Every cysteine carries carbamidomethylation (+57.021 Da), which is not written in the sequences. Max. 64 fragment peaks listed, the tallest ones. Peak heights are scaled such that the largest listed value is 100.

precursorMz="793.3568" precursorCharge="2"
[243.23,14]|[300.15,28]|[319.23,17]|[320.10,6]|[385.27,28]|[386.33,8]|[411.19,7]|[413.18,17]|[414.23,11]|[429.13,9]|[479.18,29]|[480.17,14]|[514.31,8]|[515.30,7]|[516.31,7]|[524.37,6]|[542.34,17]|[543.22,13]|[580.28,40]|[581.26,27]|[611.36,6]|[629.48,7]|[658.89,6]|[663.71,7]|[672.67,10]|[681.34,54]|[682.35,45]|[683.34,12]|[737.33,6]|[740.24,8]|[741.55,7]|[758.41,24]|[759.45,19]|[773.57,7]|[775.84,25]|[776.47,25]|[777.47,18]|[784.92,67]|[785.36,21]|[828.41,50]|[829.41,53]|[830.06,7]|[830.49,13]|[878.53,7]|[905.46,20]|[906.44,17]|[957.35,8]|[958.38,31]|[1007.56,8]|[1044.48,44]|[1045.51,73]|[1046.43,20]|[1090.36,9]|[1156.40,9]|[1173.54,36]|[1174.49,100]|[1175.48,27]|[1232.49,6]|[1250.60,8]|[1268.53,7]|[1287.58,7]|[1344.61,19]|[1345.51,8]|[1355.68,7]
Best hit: LEGIESEFTTCSGR, 99%
Mods: only the fixed ones | Formula: C65H104N18O26S | Theoretical neutral mass: 1584.7090 Da | Explained intensity: 39% | Bonds covered: 10 of 13 | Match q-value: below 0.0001 | Protein match: Aminopeptidase N (AB1Y20_007280, A0AB34IX24) | Organism: Prymnesium parvum | Observed mass: 1584.699 Da | Order not fixed by the main ion series: L1-E2, S12-R14
Ion assignments:
b2: 243.23
b3: 300.15
y3: 319.23
a4: 385.27
b4: 413.18
y4: 479.18
a5: 514.31
b5-H2O: 524.37
b5: 542.34
y5: 580.28
b6-H2O: 611.36
b6: 629.48
y12 2+: 672.67
y6: 681.34
b7-H2O: 740.24
b7: 758.41
y7: 828.41
b8: 905.46
y8: 957.35
y9: 1044.48
y10-NH3: 1156.40
y10: 1173.54
b11-NH3: 1250.60
y11-H2O: 1268.53

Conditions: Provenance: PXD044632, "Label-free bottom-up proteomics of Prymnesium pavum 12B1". In terms of species, the sample is from Prymnesium parvum. Sample details: strain: 12B1; material: lyophilized cell pellet; extract: tryptic peptides (urea/SDS lysate). Digestion protease: trypsin. Fragmentation was carried out by CID, with Orbitrap Fusion as the instrument. MS2 resolution: low (0.5 m/z tolerance).